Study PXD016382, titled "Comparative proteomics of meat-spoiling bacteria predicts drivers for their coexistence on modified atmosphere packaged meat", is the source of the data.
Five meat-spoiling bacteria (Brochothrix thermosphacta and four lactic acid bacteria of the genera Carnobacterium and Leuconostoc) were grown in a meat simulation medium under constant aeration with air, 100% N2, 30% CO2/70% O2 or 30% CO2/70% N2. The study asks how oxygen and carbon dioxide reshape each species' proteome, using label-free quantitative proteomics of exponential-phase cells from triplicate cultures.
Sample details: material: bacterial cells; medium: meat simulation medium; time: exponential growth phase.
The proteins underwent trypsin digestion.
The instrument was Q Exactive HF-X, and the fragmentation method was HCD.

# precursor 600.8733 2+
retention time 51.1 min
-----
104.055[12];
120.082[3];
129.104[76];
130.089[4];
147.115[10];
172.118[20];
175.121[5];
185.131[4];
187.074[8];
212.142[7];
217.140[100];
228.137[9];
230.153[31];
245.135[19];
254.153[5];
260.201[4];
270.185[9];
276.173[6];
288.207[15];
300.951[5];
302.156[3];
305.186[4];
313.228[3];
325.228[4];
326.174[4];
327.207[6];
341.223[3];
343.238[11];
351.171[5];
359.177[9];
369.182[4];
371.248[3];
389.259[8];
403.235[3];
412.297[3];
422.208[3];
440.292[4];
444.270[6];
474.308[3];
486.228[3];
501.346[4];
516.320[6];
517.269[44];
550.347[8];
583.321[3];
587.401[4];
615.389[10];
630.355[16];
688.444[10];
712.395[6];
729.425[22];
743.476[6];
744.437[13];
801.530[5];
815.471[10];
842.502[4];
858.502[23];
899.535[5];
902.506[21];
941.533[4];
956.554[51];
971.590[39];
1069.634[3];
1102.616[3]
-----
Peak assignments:
- 129.104: y1-H2O
- 971.590: y8
- 230.153: b2
- 858.502: y7
- 343.238: b3
- 147.115: y1
- 550.347: y9++
- 212.142: b2-H2O
- 743.476: y6
- 130.089: y1-NH3
- 260.201: y2
- 941.533: b8
- 325.228: b3-H2O
- 501.346: y4
- 486.228: internal DLEQ
Candidate sequences:
1. TKIDLEQLIK (high, 99%)
Molecular formula: C54H97N13O17; Calculated mass: 1199.7125 Da; Precursor error: +16.2 ppm; Matched intensity: 31%; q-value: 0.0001
Likely co-fragmented peptide: MIGGIVLPDSAK [z=2] - b2 245.135, b3 302.156, y3 305.186, b4 359.177, y5 517.269, y6 630.355, y7 729.425, y9 899.535, y10 956.554, y11 1069.634